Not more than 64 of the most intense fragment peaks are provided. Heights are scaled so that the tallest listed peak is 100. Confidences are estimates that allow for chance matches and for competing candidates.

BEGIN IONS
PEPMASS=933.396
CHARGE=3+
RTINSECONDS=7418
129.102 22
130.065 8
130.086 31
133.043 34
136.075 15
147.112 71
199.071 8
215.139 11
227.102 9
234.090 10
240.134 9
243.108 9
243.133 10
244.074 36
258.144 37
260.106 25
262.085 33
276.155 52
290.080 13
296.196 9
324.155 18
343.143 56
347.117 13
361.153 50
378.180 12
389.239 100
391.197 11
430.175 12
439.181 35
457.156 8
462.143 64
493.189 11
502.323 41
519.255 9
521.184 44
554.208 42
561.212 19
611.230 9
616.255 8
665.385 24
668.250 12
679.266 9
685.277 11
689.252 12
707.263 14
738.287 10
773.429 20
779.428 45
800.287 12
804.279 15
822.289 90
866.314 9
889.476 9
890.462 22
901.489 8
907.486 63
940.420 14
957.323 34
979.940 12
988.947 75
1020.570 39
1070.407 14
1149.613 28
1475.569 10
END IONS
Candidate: C(+57.02)TVC(+57.02)WDPPEDDGGC(+57.02)EIQNYILEK (near certain, 99%)
Share of listed intensity explained: 87%
Bonds covered: 15 of 22
Organism: Homo sapiens
Labelled peaks: 147.112 = y1+; 276.155 = y2+; 389.239 = y3+; 502.323 = y4+; 665.385 = y5+; 779.428 = y6+; 907.486 = y7+; 1020.570 = y8+; 1149.613 = y9+; 940.420 = y16++; 988.947 = y17++; 262.085 = b2+; 361.153 = b3+; 521.184 = b4+; 707.263 = b5+; 822.289 = b6+; 129.102 = y1-H2O+; 130.086 = y1-NH3+; 258.144 = y2-H2O+; 889.476 = y7-H2O+; 890.462 = y7-NH3+; 979.940 = y17-H2O++; 244.074 = b2-H2O+; 343.143 = b3-H2O+; 689.252 = b5-H2O+; 804.279 = b6-H2O+; 133.043 = a1+; 234.090 = a2+; 493.189 = a4+; 679.266 = a5+; 215.139 = internal-EI-CO; 227.102 = internal-PE; 243.108 = internal-QN; 243.133 = internal-EI; 260.106 = internal-VC(+57.02); 290.080 = internal-C(+57.02)E; 324.155 = internal-PPE; 347.117 = internal-C(+57.02)W; 391.197 = internal-NYI; 439.181 = internal-DPPE; 457.156 = internal-PEDD; 462.143 = internal-C(+57.02)WD; 519.255 = internal-IQNY; 554.208 = internal-PPEDD; 561.212 = internal-VC(+57.02)WD; 611.230 = internal-PPEDDG; 136.075 = immonium Y

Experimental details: Origin (species): Homo sapiens. Conditions of this sample: method: strong cation exchange fractionation; extract: strong cation exchange peptide fraction; fraction: SCX fraction 3. Digestion: trypsin. Peptide fragmentation: HCD.